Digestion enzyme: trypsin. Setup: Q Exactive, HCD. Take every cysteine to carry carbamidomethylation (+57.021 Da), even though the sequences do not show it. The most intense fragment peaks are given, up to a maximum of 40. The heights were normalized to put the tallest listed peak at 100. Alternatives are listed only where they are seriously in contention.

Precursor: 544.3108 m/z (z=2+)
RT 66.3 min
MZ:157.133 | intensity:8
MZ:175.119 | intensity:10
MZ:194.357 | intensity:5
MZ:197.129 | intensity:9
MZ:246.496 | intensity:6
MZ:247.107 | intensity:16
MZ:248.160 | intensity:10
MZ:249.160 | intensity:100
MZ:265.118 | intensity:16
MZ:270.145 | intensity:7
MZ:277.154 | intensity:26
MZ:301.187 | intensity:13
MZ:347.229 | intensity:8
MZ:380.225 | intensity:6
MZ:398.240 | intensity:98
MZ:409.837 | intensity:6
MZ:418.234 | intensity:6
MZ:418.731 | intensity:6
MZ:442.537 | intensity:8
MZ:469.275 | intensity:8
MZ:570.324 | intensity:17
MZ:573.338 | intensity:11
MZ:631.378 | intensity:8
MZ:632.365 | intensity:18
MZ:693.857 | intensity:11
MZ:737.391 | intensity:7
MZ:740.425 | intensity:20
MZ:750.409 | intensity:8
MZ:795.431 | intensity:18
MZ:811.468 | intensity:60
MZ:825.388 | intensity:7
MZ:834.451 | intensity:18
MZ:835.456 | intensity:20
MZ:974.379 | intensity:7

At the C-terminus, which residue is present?
Lysine, i.e. K.

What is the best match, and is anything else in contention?
YIAGITAPPGK
Match probability: 99%
Competing matches: nothing close

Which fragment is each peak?
249.160 (a2), 398.240 (y4), 811.468 (y9), 277.154 (b2), 740.425 (y8), 570.324 (y6), 301.187 (y3), 469.275 (y5), 270.145 (internal TAP)

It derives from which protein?
Succinate--CoA ligase [ADP-forming] subunit alpha (sucD, O67547), residues 235 to 245.

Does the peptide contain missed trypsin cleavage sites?
None were missed.